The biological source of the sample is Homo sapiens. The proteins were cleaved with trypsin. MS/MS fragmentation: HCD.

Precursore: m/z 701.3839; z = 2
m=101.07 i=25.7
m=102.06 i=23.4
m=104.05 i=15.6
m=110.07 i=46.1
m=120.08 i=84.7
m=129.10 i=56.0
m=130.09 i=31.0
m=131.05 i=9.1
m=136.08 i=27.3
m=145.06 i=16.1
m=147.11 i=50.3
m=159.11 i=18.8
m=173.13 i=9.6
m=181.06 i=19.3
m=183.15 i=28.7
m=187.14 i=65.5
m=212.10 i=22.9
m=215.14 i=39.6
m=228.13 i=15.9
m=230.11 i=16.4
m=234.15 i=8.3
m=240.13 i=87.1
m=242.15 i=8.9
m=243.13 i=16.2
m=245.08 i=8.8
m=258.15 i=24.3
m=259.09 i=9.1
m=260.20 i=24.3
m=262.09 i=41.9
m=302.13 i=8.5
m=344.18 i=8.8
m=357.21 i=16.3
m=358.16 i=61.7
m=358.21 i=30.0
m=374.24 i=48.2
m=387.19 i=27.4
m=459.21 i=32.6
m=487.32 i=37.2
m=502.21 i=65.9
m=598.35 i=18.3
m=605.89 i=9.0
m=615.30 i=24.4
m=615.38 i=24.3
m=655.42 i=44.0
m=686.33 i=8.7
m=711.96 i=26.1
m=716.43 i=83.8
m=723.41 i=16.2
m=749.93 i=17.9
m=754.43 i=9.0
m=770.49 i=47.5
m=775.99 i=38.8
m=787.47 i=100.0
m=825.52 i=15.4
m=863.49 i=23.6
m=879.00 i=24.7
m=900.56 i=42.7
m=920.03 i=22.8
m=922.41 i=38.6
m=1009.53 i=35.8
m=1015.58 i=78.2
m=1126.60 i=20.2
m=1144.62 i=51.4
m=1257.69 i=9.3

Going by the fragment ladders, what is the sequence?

Precursor m/z = 701.3839, charge = 2+, neutral mass = 1400.753 Da.

With water plus a proton (19.018) as the starting point, the y ladder from the C-terminus reads:
y1 147.11: +128.09 = K
y2 260.20: +113.09 = L/I
y3 374.24: +114.04 = N
y4 487.32: +113.08 = L/I
y5 615.38: +128.06 = Q
y6 716.43: +101.05 = T
y7 787.47: +71.04 = A
y8 900.56: +113.09 = L/I
y9 1015.58: +115.02 = D
y10 1144.62: +129.04 = E
Delta mass, final y ion to intact peptide (MH+): 257.14 = maybe E + K, or R + T; order not shown

The b series is read from the N-terminus and starts from a proton (1.007):
b? 145.06: +144.05 = maybe G + S; order not shown
b? 258.15: +113.09 = L/I
b? 387.19: +129.04 = E
b? 502.21: +115.02 = D
b? 615.30: +113.09 = L/I
b? 686.33: +71.03 = A

What the steps support is [gap 144.05]LEDLATQLNLK; they leave the rest open. Mass does not tell L from I, so L stands for either.

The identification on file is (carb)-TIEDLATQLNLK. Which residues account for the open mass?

144.05: (carb)-T, 144.053 by calculation
Its calculated mass is 1400.751 Da, and the precursor gives 1400.753.

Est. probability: 99%
Identified fragments: 101.07 is Q immonium; 102.06 is E immonium; 129.10 is y_1-18; 130.09 is y_1-17; 145.06 is b_1; 147.11 is y_1; 212.10 is internal TQ-18; 215.14 is internal IE-28; 228.13 is internal LN; 230.11 is internal TQ; 240.13 is b_2-18; 242.15 is internal QL; 243.13 is internal IE; 245.08 is internal ED; 258.15 is b_2; 260.20 is y_2; 357.21 is y_3-17; 358.16 is internal IED; 374.24 is y_3; 387.19 is b_3; 487.32 is y_4; 502.21 is b_4; 598.35 is y_5-17; 615.30 is b_5; 615.38 is y_5; 686.33 is b_6; 716.43 is y_6; 787.47 is y_7; 900.56 is y_8; 1015.58 is y_9; 1144.62 is y_10